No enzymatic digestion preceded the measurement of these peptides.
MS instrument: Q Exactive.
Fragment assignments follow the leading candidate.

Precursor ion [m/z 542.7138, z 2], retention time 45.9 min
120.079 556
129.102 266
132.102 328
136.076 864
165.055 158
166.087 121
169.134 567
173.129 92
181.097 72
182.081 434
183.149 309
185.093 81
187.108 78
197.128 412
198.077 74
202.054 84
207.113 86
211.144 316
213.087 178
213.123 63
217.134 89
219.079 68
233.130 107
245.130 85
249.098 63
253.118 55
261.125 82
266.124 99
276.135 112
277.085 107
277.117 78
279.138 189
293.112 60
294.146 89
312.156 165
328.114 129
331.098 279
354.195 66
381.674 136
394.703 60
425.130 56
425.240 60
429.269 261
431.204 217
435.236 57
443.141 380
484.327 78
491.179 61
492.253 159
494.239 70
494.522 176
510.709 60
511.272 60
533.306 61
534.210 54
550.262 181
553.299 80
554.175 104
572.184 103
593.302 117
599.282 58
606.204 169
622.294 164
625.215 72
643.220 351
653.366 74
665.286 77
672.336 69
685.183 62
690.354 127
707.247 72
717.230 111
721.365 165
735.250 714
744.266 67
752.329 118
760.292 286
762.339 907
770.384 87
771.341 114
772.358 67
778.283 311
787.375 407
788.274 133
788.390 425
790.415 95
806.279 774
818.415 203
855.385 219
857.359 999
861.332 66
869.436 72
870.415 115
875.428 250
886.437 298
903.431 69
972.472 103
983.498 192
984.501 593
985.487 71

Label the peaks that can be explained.
m/z 132.102: y(1)
m/z 279.138: y(2)
m/z 261.125: b(2)
m/z 491.179: b(4)
m/z 606.204: b(5)
m/z 735.250: b(6)
m/z 806.279: b(7)
m/z 857.359: y(8)-CH4SO
m/z 717.230: b(6)-H2O
m/z 788.274: b(7)-H2O
m/z 233.130: a(2)
m/z 510.709: parent-CH4SO++
m/z 136.076: imm. Y

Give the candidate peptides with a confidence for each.
1. YPDDDEAM(+15.99)L | 99%

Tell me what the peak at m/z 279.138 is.
m/z 279.138, ion y(2), the last 2 residues (ML), charge 1+.

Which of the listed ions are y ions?
y1 and y2.